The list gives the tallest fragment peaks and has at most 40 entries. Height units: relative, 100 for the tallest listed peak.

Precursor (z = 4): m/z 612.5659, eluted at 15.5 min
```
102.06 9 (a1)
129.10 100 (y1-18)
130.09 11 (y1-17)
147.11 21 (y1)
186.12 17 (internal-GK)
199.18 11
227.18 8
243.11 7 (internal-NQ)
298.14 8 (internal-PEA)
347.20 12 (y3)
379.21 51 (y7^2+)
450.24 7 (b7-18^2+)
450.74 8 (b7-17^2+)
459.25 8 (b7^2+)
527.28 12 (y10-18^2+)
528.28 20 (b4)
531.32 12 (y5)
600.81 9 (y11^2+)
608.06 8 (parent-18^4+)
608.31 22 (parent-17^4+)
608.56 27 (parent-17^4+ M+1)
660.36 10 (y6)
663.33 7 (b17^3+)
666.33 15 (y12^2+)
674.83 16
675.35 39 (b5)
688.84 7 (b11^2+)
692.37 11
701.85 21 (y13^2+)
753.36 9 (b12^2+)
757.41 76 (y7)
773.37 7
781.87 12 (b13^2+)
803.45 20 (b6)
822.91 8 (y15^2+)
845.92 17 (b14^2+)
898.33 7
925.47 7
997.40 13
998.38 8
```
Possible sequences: {"EREIFKNQAMEEGKPEAIAEK": "99%"}
PTMs: none; Elemental formula: C105H171N29O36S; Precursor mass error: +7.5 ppm; Matched intensity: 87%; From protein: Elongation factor Ts (tsf, A0A4V0YQI2); Protein positions: 123-143; Observed mass: 2446.234 Da

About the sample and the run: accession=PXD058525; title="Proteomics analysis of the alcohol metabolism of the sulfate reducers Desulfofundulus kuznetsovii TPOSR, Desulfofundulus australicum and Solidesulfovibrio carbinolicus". Recorded for this sample: material: cells; genotype: wild type; treatment: electron donor: ethanol; dose: 20 mM; medium: sulfate basal medium with cobalt and vitamin B12; time: mid-exponential phase. The digestion used trypsin. Instrument: Orbitrap Exploris 480; fragmentation: HCD.